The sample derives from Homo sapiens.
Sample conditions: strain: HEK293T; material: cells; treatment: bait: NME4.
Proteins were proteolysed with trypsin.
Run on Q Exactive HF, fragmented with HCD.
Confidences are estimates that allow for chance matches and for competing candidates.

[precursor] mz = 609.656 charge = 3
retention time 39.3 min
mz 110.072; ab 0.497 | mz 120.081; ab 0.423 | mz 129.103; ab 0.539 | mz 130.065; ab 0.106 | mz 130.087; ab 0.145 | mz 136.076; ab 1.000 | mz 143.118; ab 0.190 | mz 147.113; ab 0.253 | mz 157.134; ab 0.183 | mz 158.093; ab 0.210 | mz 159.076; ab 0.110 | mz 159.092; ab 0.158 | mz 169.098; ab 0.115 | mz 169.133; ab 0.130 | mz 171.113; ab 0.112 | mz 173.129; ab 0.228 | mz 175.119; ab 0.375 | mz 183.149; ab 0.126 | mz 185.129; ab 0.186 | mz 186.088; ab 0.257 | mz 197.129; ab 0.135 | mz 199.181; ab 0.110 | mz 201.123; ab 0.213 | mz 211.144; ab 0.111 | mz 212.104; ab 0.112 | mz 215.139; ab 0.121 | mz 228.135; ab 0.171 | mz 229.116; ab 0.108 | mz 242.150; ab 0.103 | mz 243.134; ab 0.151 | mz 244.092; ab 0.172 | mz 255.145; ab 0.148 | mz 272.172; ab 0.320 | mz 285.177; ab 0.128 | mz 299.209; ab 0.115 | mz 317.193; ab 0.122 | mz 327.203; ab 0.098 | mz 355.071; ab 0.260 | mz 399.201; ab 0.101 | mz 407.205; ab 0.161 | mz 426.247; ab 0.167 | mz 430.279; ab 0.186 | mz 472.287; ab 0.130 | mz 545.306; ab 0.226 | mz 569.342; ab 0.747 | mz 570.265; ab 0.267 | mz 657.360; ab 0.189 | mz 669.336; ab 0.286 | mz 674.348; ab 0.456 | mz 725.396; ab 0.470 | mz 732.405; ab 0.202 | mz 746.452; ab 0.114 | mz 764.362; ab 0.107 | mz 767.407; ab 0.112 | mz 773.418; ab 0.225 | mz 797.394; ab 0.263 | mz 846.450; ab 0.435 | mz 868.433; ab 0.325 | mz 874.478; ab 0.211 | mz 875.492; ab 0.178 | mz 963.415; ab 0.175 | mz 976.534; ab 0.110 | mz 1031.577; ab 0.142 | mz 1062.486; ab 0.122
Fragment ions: 175.119: y1 +R | 272.172: y2 +P | 472.287: y4 +TV | 569.342: y5 +P | 285.177: y5++ | 732.405: y6 +Y | 846.450: y7 +N | 407.205: b3 +[Acetyl]-HNI | 570.265: b4 +Y | 669.336: b5 +V | 797.394: b6 +Q | 399.201: b6++ | 868.433: b7 +A | 158.093: y1-NH3 | 255.145: y2-NH3 | 228.135: y4-NH3++ | 157.134: internal-AI-CO | 169.133: internal-VP-CO | 173.129: internal-TV-CO | 185.129: internal-AI | 197.129: internal-VP | 201.123: internal-TV | 110.072: immonium H | 136.076: immonium Y
Rank 1: [Acetyl]-HNIYVQAINYPTVPR
Confidence: high, 90%
PTMs: acetylation on the N-terminus
Molecular formula: C84H127N23O23
Explained intensity: 48%
Bonds covered: 11 of 14
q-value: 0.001
Source protein: 5-aminolevulinate synthase, non-specific, mitochondrial (ALAS1, P13196)
Precursor neutral mass: 1825.946 Da
Residues the ladder does not order: H1-I3, T12-V13